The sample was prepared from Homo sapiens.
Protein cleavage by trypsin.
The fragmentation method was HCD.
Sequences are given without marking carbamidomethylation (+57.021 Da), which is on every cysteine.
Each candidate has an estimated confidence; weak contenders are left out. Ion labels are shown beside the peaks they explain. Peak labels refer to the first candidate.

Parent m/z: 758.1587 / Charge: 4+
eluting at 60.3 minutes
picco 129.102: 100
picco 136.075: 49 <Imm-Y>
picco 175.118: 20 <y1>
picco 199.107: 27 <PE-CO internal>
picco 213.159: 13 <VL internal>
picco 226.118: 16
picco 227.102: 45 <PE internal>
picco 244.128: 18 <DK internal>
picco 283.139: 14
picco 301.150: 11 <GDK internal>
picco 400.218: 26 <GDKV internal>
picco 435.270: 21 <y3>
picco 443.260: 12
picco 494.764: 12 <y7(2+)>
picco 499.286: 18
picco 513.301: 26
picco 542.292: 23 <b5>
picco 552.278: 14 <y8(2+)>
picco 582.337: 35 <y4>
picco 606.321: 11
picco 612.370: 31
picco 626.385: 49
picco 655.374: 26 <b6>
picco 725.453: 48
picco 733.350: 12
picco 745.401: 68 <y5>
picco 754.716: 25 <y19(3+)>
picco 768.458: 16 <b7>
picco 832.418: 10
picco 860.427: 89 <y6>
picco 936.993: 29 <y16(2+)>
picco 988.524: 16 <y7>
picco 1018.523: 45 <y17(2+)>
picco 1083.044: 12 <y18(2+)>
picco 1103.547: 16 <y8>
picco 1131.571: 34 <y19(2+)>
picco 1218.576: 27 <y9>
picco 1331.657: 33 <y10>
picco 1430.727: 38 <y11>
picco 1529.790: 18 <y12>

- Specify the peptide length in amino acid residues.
  It contains 26 residues.

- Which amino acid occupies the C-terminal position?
  That is arginine (R).

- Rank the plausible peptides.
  {"(carb)-VGDKVLLPEYGGTKVVLDDKDYFLFR": 0.99}

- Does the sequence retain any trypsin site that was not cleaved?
  3 missed, following K4, K14 and K20.